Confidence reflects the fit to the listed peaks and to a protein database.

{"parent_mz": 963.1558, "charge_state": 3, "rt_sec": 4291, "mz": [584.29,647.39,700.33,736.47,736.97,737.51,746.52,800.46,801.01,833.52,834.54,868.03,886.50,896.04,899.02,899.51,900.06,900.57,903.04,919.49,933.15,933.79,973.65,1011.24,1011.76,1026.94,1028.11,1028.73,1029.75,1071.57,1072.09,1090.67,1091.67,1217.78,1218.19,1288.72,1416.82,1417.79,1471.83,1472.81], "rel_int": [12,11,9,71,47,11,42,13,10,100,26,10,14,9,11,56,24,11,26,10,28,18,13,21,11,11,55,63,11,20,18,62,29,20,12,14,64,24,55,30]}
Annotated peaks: 886.50 y5 | 973.65 y6 | 1471.83 y10 | 736.47 y10 2+ | 800.46 y11 2+ | 899.51 y13 2+ | 1028.11 y15 2+ | 1071.57 y16 2+ | 647.39 b3 | 746.52 b4 | 833.52 b5 | 1090.67 b7 | 1288.72 b9 | 1416.82 b10 | 1217.78 b16 2+ | 834.54 b5 isotope | 1091.67 b7 isotope | 1417.79 b10 isotope | 1472.81 y10 isotope
Hits:
#1 (tmtpro)-EVNVSPC(cam)PTQPC(cam)QLSK(tmtpro)GQSY, probability 0.90
Modifications: a TMTpro tag on the N-terminus, carbamidomethylation on C7, carbamidomethylation on C12 and a TMTpro tag on K16 | Error: -1.6 ppm | Intensity explained: 65% | Precursor neutral mass: 2886.446 Da | Termini: one end was not made by the enzyme | Residues the ladder does not order: E1-N3, P6-C7, P8-T9, P11-L14, G17-Y20

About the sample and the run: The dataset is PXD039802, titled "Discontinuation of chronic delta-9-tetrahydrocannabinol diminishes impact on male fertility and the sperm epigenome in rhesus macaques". Sample organism: Macaca mulatta. Sample details: run type: fraction series; material: seminal fluid; mixed conditions: pre-THC, moderate THC, heavy THC and post-discontinuation samples plus pooled reference. Protease: trypsin. Measurements were performed with Orbitrap Fusion as the instrument. Fragment m/z values are accurate only to about 0.5.